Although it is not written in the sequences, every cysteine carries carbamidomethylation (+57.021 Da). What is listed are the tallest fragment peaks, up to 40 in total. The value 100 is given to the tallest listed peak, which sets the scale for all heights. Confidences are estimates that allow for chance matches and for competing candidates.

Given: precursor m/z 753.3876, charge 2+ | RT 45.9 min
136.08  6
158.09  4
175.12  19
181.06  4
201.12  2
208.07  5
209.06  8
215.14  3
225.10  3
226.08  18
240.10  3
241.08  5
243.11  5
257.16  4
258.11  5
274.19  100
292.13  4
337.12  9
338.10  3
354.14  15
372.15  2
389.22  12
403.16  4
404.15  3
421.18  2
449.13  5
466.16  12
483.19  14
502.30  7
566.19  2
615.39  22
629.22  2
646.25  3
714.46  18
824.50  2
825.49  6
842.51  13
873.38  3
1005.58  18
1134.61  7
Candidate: QNQ(+0.98)EYQVLLDVR 0.80 / Q(+0.98)NQEYQVLLDVR 0.20
Measured neutral mass: 1504.761 Da
Annotated peaks (best match): y2 (274.19) | y5 (615.39) | y1 (175.12) | b2-NH3 (226.08) | y8 (1005.58) | y6 (714.46) | b3-H2O (354.14) | b4-H2O (483.19) | y7 (842.51) | y3 (389.22) | y4 (502.30) | y9 (1134.61) | y7-NH3 (825.49) | immonium Y (136.08) | b2 (243.11) | int YQ (292.13) | y1-NH3 (158.09) | y2-NH3 (257.16) | b5-H2O (646.25) | b2-H2O (225.10) | b7-H2O (873.38) | y7-H2O (824.50) | b3 (372.15)

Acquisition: Sample source (organism): Homo sapiens. The proteins underwent trypsin digestion. Acquired with HCD fragmentation.